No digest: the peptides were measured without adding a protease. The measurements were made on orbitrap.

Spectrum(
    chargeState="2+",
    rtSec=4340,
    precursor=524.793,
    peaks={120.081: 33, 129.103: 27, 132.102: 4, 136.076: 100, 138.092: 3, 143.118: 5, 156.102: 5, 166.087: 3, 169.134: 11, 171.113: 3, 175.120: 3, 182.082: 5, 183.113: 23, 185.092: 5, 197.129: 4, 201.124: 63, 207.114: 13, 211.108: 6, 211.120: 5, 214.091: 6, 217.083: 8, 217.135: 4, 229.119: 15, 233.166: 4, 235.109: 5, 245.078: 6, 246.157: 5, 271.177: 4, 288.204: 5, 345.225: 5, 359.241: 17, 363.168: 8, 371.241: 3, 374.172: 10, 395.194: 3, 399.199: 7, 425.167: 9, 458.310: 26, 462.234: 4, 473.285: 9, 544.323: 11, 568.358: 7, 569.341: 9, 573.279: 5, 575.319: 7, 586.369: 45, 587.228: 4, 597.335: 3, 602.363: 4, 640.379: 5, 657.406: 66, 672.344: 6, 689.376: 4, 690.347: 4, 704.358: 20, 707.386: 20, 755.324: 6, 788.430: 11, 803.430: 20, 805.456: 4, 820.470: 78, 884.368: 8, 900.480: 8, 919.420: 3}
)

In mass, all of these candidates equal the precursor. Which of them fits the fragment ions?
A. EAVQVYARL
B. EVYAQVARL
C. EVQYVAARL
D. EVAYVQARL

Option B, EVYAQVARL.

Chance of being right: 0.99
Peak annotations:
132.102 y1
288.204 y2
359.241 y3
458.310 y4
586.369 y5
657.406 y6
820.470 y7
229.119 b2
690.347 b6
271.177 y2-NH3
569.341 y5-NH3
640.379 y6-NH3
211.108 b2-H2O
374.172 b3-H2O
201.124 a2
143.118 int. VA-CO
171.113 int. VA
207.114 int. YA-CO
235.109 int. YA
363.168 int. YAQ
462.234 int. VYAQ
136.076 Imm-Y